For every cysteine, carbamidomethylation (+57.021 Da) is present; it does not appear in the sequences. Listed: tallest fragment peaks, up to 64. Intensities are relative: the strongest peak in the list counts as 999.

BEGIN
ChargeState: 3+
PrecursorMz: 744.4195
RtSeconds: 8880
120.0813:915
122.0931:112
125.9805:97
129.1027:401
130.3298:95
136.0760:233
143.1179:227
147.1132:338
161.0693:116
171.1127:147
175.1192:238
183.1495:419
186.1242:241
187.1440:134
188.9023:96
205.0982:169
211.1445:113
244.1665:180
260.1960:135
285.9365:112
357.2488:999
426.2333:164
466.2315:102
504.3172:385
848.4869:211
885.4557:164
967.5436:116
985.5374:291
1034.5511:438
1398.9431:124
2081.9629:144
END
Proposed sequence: FGLGKPTNLGLVGESSGIFPIK, fairly confident
Modifications: none
Error: +0.2 ppm
Explained intensity: 75%
Protein's organism: Proteus mirabilis
Measured neutral mass: 2230.237 Da
Stretches of unproven order: F1-G2, L3-G10, L11-V12, G13-E14, S15-I18
Peak annotations: {"120.0813": "F immonium", "129.1027": "y1-H2O", "143.1179": "internal GL-CO", "147.1132": "y1", "171.1127": "internal GL", "183.1495": "internal PI-CO", "186.1242": "internal GK", "205.0982": "b2", "211.1445": "internal PI", "260.1960": "y2", "357.2488": "y3", "426.2333": "internal PTNL", "504.3172": "y4", "848.4869": "y8", "967.5436": "b10-H2O", "985.5374": "b10", "1034.5511": "y10"}

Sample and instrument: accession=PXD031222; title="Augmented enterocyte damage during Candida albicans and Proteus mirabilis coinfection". Species in the dataset: Candida albicans and Proteus mirabilis HI4320. Experimental condition: strain: HI4320; medium: KBM cell culture medium; treatment: none (unconditioned medium); time: 5 h. The proteins had been digested by trypsin. Which instrument? Q Exactive HF.